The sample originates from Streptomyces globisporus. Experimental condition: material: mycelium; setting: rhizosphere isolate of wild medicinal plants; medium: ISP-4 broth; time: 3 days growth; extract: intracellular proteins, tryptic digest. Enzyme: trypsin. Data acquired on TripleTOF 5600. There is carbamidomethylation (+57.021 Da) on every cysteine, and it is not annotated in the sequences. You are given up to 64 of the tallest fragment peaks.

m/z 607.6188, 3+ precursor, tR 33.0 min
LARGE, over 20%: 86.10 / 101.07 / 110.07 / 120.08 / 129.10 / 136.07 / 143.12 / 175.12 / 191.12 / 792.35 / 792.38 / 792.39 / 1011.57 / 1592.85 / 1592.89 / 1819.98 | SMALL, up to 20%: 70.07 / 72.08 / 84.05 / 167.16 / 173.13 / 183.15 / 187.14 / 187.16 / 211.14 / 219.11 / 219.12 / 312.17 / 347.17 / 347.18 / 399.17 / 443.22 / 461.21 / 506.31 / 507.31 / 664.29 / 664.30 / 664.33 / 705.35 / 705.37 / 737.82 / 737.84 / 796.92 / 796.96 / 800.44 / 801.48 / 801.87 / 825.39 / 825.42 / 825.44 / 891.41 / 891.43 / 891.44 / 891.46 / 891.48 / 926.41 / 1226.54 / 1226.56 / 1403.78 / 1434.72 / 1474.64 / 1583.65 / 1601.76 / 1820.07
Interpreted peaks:
175.12  y1 +R
312.17  y2 +H
443.22  y3 +M
705.35  y5 +VY
792.38  y6 +S
891.46  y7 +V
1226.56  y10 +GDY
664.30  y11^2 +T
737.84  y12^2 +F
801.87  y13^2 +Q
347.17  b3 +FAQ
191.12  a2
72.08  Imm-V
110.07  Imm-H
120.08  Imm-F
136.07  Imm-Y
Possible peptides:
#1 FAQFTGDYVSVYMHR | 0.99
Modifications: none; Formula: C84H117N21O23S; Calculated mass: 1819.8352 Da; Intensity explained: 36%; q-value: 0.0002; Protein: Elongation factor Ts (tsf, A0ABM9GP53); Residues: 144-158; Species: Streptomyces globisporus; Precursor neutral mass: 1819.835 Da